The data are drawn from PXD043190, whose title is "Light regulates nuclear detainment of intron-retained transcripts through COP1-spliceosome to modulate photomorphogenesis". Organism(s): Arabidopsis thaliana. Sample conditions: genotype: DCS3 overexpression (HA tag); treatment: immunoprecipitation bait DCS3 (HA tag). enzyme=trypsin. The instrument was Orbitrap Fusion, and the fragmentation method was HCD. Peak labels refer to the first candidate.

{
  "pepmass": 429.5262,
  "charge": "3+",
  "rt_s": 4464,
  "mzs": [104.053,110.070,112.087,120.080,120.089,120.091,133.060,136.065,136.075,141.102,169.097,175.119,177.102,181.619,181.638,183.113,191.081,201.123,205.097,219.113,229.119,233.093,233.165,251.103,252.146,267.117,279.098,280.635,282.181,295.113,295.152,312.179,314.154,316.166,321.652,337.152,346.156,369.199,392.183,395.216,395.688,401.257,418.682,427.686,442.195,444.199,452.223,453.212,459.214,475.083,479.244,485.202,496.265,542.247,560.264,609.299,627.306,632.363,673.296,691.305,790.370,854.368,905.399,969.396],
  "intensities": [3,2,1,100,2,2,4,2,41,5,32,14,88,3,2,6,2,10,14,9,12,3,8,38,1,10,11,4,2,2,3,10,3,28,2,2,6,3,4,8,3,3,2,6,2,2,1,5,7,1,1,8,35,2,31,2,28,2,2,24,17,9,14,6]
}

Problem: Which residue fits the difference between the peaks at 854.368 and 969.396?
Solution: Gap: 115.028 | Match: aspartate (D) | Residue mass: 115.027

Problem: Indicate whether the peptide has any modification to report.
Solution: Yes. Modification entry: oxidation on M8.

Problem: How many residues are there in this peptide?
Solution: A total of 10 residues.

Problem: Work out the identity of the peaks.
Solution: 120.080 F immonium, 177.102 a2+, 136.075 Y immonium, 251.103 DY-CO internal, 496.265 y4-CH4SO+, 560.264 y4+, 627.306 y5-CH4SO+, 691.305 y5+, 790.370 y6-CH4SO+, 205.097 b2+, 175.119 y1+, 905.399 y7-CH4SO+, 229.119 LD internal, 279.098 DY internal, 312.179 y2+, 267.117 YM-CO internal, 201.123 LD-CO internal, 854.368 y6+, 395.216 y3-CH4SO+, 485.202 y7++, 459.214 y3+, 427.686 y6++, 969.396 y7+, 346.156 y5++, 392.183 LDY internal, 280.635 y4++, 314.154 y5-CH4SO++, 104.053 M immonium, 395.688 y6-CH4SO++, 295.152 y2-NH3+, 542.247 y4-H2O+, 418.682 y6-H2O++, 337.152 y5-H2O++, 673.296 y5-H2O+, 110.070 H immonium, 295.113 YM internal, 112.087 R-NH3 immonium

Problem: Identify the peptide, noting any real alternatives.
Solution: GFLDYMTM(ox)HR
Assignment confidence: 0.99

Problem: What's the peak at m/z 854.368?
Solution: The peak at m/z 854.368 is y6+: the last 6 residues (YMTMHR), charge 1+.

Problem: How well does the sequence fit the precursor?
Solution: The m/z calculates to 429.5267, so the error is -1.2 ppm.

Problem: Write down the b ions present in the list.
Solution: b2.

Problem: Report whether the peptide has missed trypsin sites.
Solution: None were missed.